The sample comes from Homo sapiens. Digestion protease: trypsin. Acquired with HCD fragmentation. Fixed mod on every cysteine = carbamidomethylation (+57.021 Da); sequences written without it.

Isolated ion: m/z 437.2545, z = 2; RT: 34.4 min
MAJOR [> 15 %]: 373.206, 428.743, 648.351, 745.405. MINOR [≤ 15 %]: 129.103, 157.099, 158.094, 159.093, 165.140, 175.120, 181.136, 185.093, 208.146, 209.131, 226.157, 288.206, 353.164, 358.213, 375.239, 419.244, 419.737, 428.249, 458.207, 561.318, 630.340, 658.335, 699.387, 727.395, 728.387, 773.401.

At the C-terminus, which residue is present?
Residue: arginine (R).

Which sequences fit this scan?
KPSWSLR, probability 99%

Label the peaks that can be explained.
175.120 y1, 288.206 y2, 375.239 y3, 561.318 y4, 648.351 y5, 745.405 y6, 373.206 y6²⁺, 226.157 b2, 699.387 b6, 158.094 y1-NH3, 358.213 y3-NH3, 630.340 y5-H2O, 727.395 y6-H2O, 208.146 b2-H2O, 209.131 b2-NH3, 428.249 precursor-H2O²⁺, 428.743 precursor-NH3²⁺, 157.099 internal PS-CO, 185.093 internal PS, 458.207 internal PSWS, 159.093 imm(W)